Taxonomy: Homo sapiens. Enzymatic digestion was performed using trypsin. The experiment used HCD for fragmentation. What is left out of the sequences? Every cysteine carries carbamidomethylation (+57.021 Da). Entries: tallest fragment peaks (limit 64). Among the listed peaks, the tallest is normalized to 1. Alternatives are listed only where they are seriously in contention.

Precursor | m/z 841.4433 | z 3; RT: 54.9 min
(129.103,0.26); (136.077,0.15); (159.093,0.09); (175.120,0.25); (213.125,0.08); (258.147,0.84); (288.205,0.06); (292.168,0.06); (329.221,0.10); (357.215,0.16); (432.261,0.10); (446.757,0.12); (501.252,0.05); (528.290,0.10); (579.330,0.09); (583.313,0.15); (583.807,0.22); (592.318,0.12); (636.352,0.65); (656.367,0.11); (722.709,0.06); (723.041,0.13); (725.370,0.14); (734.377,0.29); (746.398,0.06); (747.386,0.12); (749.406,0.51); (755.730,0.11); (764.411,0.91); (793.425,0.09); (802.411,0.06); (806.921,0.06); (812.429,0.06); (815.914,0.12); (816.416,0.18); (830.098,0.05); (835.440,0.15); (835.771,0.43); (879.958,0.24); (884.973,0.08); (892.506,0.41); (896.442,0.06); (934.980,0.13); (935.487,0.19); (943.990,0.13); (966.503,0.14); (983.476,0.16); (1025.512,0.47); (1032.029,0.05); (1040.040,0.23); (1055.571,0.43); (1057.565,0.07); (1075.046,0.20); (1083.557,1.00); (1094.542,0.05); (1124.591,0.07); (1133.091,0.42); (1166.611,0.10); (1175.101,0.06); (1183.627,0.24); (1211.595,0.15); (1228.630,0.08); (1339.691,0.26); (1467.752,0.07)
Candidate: SGLVSFYRDWKQYKQGFGSIR (0.99)
Modified residues: none | Formula: C117H172N32O31 | Calculated mass: 2521.2866 Da | Precursor mass error: +8.5 ppm | Species: Homo sapiens | Order taken from the database: G18-S19
Ions assigned:
y1	175.12
y2	288.21
y4	432.26
y5	579.33
y6	636.35
y7	764.41
y8	892.51
y8 2+	446.76
y9	1055.57
y9 2+	528.29
y10	1183.63
y10 2+	592.32
y11 2+	656.37
y12 2+	749.41
y13 2+	806.92
y14 2+	884.97
y15 2+	966.50
y16 2+	1040.04
y17 2+	1083.56
y18 2+	1133.09
y18 3+	755.73
y19 3+	793.43
y20 3+	812.43
b3	258.15
b4	357.22
b9	1025.51
b10	1211.60
b11	1339.69
b12	1467.75
b12 2+	734.38
b13 2+	815.91
b14 2+	879.96
b15 2+	943.99
y7-H2O	746.40
y7-NH3	747.39
y10-NH3	1166.61
y10-H2O 2+	583.31
y10-NH3 2+	583.81
y17-NH3 2+	1075.05
b12-H2O 2+	725.37
b15-H2O 2+	934.98
a4	329.22
parent-H2O 3+	835.44
parent-NH3 3+	835.77
internal YK	292.17
immonium Y	136.08
immonium W	159.09
b13 2+ isotope	816.42
b15-H2O 2+ isotope	935.49